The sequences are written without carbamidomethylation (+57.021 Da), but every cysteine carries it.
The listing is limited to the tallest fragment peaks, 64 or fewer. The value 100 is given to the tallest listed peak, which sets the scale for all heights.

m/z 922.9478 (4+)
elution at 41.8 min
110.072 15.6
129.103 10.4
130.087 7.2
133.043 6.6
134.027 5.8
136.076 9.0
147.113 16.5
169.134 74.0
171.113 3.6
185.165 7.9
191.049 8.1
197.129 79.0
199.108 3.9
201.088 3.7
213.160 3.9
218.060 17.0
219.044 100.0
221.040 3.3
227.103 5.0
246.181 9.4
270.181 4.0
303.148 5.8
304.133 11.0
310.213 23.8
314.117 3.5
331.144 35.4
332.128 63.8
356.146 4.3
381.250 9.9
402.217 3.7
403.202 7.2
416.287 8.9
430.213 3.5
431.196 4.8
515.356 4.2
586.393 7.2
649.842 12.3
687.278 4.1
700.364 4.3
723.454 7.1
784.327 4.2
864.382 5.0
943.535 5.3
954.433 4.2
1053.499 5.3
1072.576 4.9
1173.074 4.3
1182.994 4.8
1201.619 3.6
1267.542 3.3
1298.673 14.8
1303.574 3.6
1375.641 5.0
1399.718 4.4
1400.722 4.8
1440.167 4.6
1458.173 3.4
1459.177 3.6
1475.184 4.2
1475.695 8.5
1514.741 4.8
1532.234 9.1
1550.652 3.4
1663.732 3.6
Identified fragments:
y1 +K: 147.11
y2 +V: 246.18
y4 +AV: 416.29
y5 +V: 515.36
y6 +A: 586.39
y7 +H: 723.45
y9 +GY: 943.54
y10 +E: 1072.58
y11 +E: 1201.62
y12 +P: 1298.67
y12^2: 649.84
y13 +T: 1399.72
y13^2: 700.36
y14 +D: 1514.74
y25^2: 1375.64
y26^2 +E: 1440.17
y27^2 +A: 1475.70
y28^2 +L: 1532.23
b2 +CG: 218.06
b3 +L: 331.14
b4 +V: 430.21
y1-18: 129.10
y1-17: 130.09
a1: 133.04
a3: 303.15
a4: 402.22
int. GLV: 270.18
int. LVP: 310.21
int. PEE: 356.15
int. PVLA: 381.25
H immonium: 110.07
Y immonium: 136.08
y13 13C: 1400.72
Matches: {"CGLVPVLAEN(deam)YETRPGSACVDTPEEGYHAVAVVK": 0.85}
Modified residues: deamidation on N10
Formula: C160H250N42O54S2
Theoretical neutral mass: 3687.7549 Da
Matched intensity: 40%
Organism: Equus caballus
Residues the ladder does not order: C1-G2, P5-V6, N10-V20, G26-Y27, A31-V32

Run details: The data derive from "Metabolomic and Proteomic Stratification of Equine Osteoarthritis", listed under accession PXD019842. The sample derives from Equus caballus. Conditions of this sample: material: synovial fluid; extract: native (no depletion). The peptides come from proteins digested with trypsin. Mass spectrometer: Q Exactive.